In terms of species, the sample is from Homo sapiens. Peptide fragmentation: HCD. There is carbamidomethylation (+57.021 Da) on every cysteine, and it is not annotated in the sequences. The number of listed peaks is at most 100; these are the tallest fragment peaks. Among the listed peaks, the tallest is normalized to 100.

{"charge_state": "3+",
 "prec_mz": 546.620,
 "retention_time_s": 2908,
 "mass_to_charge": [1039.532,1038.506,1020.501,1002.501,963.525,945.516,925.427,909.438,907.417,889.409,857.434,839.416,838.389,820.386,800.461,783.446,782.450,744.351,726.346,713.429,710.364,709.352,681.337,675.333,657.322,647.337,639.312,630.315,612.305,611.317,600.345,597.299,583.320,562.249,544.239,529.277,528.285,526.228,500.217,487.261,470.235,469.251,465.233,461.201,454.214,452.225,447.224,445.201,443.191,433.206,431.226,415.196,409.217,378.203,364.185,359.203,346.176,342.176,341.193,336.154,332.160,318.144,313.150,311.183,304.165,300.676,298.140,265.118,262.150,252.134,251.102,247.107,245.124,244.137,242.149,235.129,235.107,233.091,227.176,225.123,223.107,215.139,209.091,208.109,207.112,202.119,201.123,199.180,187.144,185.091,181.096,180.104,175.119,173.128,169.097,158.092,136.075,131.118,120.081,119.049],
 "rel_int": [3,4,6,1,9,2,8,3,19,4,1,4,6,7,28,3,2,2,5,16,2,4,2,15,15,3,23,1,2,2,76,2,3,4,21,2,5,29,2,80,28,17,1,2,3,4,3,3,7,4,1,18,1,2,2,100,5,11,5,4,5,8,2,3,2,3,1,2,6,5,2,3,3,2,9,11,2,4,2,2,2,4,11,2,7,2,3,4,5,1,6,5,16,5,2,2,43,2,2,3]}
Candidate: EPAYTLYSLIQPSR (99%)
Monoisotopic mass: 1636.8461 Da | Protein's organism: Homo sapiens | Residues the ladder does not order: E1-A3
Peak assignments:
imm Y 136.075
y1-NH3 158.092
internal PA 169.097
internal SL-CO 173.128
y1 175.119
y3^2 180.104
internal PS 185.091
internal TL-CO 187.144
internal LI-CO 199.180
internal SL 201.123
internal AY-CO 207.112
b2-H2O 209.091
internal TL 215.139
internal YS-CO 223.107
internal LI 227.176
internal YS-H2O 233.091
internal AY 235.107
y4-H2O^2 235.129
internal IQ 242.149
y4^2 244.137
y2-NH3 245.124
internal YT-H2O 247.107
internal YS 251.102
y2 262.150
internal YT 265.118
b3 298.140
y5^2 300.676
internal QPS 313.150
internal AYT-H2O 318.144
internal PAY 332.160
internal AYT 336.154
y3-H2O 341.193
y3-NH3 342.176
internal LYS-H2O 346.176
y3 359.203
internal LYS 364.185
internal YTL 378.203
a4 433.206
b4-H2O 443.191
b4 461.201
internal TLYS 465.233
y4-H2O 469.251
y4-NH3 470.235
y4 487.261
b5-H2O 544.239
b5 562.249
y5-NH3 583.320
y5 600.345
a6 647.337
b6-H2O 657.322
b6 675.333
internal PAYTLY 709.352
y6 713.429
y7-H2O 782.450
y7 800.461
b7-H2O 820.386
b7 838.389
b8-H2O 907.417
b8 925.427
y8-H2O 945.516
y8 963.525
b9-H2O 1020.501
b9 1038.506